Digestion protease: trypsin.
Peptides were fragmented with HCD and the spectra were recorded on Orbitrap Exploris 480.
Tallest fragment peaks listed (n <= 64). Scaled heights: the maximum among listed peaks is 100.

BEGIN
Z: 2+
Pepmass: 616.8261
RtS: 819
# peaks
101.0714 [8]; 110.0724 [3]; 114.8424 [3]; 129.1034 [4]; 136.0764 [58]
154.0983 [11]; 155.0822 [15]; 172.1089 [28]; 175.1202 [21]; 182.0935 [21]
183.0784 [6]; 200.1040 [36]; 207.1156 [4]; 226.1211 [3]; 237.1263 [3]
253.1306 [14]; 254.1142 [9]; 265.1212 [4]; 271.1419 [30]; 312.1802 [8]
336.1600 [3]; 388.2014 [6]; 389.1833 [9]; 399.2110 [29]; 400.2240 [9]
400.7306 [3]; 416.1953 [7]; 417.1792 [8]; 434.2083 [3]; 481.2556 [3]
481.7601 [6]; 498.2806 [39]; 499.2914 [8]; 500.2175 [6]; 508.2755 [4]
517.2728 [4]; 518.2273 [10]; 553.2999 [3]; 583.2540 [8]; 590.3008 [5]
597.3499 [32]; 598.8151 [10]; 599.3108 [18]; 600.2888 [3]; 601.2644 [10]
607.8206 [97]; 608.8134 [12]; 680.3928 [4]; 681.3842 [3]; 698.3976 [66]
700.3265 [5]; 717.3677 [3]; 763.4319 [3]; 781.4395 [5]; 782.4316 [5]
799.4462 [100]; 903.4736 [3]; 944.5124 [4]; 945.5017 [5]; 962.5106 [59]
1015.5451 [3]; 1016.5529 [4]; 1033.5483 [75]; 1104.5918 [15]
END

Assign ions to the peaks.
101.0714 is a1, 110.0724 is immonium H, 136.0764 is immonium Y, 172.1089 is a2, 175.1202 is y1, 182.0935 is b2-H2O, 183.0784 is b2-NH3, 200.1040 is b2, 237.1263 is int(YT-CO), 253.1306 is b3-H2O, 254.1142 is b3-NH3, 265.1212 is int(YT), 271.1419 is b3, 312.1802 is y2, 336.1600 is int(AYT), 399.2110 is y3, 400.2240 is y7^2, 416.1953 is b4-H2O, 417.1792 is b4-NH3, 434.2083 is b4, 481.2556 is y4-NH3, 481.7601 is y8^2, 498.2806 is y4, 508.2755 is y9-H2O^2, 517.2728 is y9^2, 518.2273 is b5-NH3, 597.3499 is y5, 607.8206 is prec-H2O^2, 680.3928 is y6-H2O, 698.3976 is y6, 717.3677 is b7-H2O, 781.4395 is y7-H2O, 799.4462 is y7, 962.5106 is y8, 1015.5451 is y9-H2O, 1033.5483 is y9, 1104.5918 is y10

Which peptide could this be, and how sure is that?
QAAYTTVVSHR
Posterior probability: 0.99

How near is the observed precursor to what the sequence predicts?
The calculated value is m/z 616.8227, and the resulting error is +5.4 ppm.

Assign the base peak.
m/z 799.4462 is assigned as y7, that is, the last 7 residues (TTVVSHR), charge 1+.

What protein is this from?
Enolase (eno, A0A4P6HMR9, Solidesulfovibrio carbinolicus), residues 356 to 366.